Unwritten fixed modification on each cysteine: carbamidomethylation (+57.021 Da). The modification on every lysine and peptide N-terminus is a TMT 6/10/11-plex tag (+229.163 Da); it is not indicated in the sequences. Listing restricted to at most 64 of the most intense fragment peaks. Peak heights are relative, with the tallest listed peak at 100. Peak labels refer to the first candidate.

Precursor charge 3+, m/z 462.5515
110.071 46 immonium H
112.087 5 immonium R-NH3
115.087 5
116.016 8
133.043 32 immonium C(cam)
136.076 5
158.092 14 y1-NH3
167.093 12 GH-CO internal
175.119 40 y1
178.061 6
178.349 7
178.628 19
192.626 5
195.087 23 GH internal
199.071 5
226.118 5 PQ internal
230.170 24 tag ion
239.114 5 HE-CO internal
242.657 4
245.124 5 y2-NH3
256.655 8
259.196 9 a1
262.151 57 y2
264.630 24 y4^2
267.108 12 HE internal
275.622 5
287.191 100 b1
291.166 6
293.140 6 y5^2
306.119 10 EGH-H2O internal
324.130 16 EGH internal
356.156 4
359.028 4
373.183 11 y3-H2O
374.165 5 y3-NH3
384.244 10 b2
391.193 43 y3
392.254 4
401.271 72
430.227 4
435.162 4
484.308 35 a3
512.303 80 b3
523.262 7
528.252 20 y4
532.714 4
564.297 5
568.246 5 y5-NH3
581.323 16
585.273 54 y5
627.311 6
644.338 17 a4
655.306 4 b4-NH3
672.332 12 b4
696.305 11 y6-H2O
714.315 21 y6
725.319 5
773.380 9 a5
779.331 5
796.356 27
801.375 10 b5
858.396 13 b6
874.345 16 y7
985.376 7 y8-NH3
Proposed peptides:
#1 GPQCEGHESR	99%
Calculated monoisotopic mass: 1384.6357 Da
Protein match: SH3 and PX domain-containing protein 2B (SH3PXD2B, A1X283)
Organism: Homo sapiens
Stretches of unproven order: none

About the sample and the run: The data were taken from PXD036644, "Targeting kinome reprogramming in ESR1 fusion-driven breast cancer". Species in the dataset: Homo sapiens and Mus musculus. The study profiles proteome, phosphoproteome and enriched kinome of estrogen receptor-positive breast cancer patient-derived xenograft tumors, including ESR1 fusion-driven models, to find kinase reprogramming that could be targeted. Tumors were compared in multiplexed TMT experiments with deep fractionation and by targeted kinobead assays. Cryo-pulverized tumors lysed in 8M urea, LysC/trypsin digested, TMT11 labelled, high-pH RP fractionated (96 to 25 fractions); Fe-NTA phosphopeptide enrichment; Easy-nLC 1200 with Orbitrap Fusion Lumos, HCD. The proteins were cleaved with trypsin. Method used for fragmentation: HCD.